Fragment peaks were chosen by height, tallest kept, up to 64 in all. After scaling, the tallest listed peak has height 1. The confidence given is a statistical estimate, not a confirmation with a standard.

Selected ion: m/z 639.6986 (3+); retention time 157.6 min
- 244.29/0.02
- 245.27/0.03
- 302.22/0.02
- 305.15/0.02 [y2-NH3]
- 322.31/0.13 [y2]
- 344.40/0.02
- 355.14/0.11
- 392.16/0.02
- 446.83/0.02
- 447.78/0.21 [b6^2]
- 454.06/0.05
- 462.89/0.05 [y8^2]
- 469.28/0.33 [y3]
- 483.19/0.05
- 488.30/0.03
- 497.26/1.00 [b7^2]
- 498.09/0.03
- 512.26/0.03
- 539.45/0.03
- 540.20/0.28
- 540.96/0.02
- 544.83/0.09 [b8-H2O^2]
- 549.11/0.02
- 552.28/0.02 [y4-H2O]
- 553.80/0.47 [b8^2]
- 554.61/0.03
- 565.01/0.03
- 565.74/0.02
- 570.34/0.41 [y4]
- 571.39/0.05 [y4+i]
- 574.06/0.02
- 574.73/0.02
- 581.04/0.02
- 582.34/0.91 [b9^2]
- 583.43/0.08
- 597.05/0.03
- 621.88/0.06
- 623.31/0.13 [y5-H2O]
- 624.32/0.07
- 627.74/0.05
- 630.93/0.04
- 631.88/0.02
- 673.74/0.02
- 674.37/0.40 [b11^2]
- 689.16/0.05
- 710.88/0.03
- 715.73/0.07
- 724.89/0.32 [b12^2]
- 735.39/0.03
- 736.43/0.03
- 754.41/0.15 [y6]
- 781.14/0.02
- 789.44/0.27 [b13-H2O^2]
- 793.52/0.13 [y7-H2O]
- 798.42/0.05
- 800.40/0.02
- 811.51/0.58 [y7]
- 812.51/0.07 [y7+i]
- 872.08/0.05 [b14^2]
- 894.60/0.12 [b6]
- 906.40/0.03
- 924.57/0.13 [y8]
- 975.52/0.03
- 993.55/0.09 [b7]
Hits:
  (tmt)-NPVPEQVLGLATFFR - almost certain
Elemental formula: C87[13C]4H142N21[15N]O23; Monoisotopic mass: 1916.0723 Da; Mass error: +0.9 ppm; Explained intensity: 79%; Backbone bonds with an ion: 8 of 14; Protein: NAD-dependent epimerase/dehydratase family protein (PAPYR_2414, A0ABQ8USP5); Protein positions: 6290-6304; Organism: Paratrimastix pyriformis; Neutral mass: 1916.074 Da

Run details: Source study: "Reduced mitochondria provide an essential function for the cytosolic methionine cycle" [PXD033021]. Species sampled: Paratrimastix pyriformis. Conditions of this sample: material: cells; tmt channels: differential centrifugation subcellular fractions (LOPIT). Enzyme used for proteolysis: trypsin. Tandem mass spectra were obtained on Orbitrap Fusion by means of CID fragmentation. Fragments were measured at unit resolution, so match them within 0.5 m/z.